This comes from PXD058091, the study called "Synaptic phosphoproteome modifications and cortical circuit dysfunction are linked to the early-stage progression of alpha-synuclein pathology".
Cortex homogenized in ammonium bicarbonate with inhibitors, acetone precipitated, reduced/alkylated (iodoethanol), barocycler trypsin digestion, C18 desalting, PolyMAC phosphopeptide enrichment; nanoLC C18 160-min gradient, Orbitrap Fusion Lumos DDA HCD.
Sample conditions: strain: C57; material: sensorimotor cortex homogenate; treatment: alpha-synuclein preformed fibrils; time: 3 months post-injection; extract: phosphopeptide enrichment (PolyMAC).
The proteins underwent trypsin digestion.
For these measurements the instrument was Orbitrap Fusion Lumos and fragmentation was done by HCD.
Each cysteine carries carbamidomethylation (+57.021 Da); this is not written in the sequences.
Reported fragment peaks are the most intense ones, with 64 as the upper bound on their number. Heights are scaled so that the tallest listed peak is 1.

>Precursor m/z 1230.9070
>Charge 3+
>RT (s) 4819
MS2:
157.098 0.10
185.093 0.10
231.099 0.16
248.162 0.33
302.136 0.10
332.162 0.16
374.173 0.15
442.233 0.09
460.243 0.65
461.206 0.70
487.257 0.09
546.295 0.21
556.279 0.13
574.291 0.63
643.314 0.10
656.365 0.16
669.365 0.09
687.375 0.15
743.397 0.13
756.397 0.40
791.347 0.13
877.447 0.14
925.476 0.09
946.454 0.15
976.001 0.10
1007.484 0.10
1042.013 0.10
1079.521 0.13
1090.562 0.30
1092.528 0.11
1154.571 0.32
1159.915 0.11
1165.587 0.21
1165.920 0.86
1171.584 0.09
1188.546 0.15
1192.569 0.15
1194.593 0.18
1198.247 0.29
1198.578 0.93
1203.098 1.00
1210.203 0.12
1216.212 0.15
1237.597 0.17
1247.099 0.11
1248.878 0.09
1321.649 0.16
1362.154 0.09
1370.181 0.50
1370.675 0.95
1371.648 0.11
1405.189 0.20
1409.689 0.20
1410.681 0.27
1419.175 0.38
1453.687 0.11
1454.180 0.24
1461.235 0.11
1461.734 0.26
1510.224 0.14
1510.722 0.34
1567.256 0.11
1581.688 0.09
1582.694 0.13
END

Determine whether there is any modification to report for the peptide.
Yes, list phosphorylation on S7 and phosphorylation on S11.

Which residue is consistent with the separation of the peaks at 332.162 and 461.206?
The match is glutamate (E): gap 129.044, residue mass 129.043.

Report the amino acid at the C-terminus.
K, that is, lysine.

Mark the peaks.
a2 (157.10) | b2 (185.09) | y2 (248.16) | b3 (332.16) | int(PFE) (374.17) | y4-H2O (442.23) | y4 (460.24) | b4 (461.21) | int(PFEI) (487.26) | a5 (546.30) | b5-H2O (556.28) | b5 (574.29) | y6 (656.37) | b6-H2O (669.37) | b6 (687.38) | y7 (743.40) | b7-H3PO4 (756.40) | y18 2+ (925.48) | y19 2+ (976.00) | b20-H3PO4 2+ (1092.53) | y11 (1154.57) | b11-H3PO4 (1188.55) | y23-NH3 2+ (1194.59) | prec-H3PO4 3+ (1198.25) | prec-H3PO4 3+ isotope (1198.58) | y23 2+ (1203.10) | y24-H3PO4 2+ (1237.60) | y26-H3PO4 2+ (1321.65) | y27-H3PO4 2+ (1370.18) | y27-H3PO4 2+ isotope (1370.68) | y14 (1409.69) | y14 isotope (1410.68) | y27 2+ (1419.18) | y28-H3PO4 2+ (1453.69) | y28-H3PO4 2+ isotope (1454.18) | y29-H3PO4 2+ (1510.22) | y29-H3PO4 2+ isotope (1510.72) | b30-H3PO4 2+ (1567.26)

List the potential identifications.
1) SPFEIIS[+79.9663]PPAS[+79.9663]PPEMTGQRVPSAPGQESPVPDTK, confident

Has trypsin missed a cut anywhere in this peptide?
Missed after R19; count 1.

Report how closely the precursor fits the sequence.
+7.2 ppm, based on a calculated m/z of 1230.8981.

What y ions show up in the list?
y2, y4, y6, y7, y11, y14, y18, y19, y23 and y27.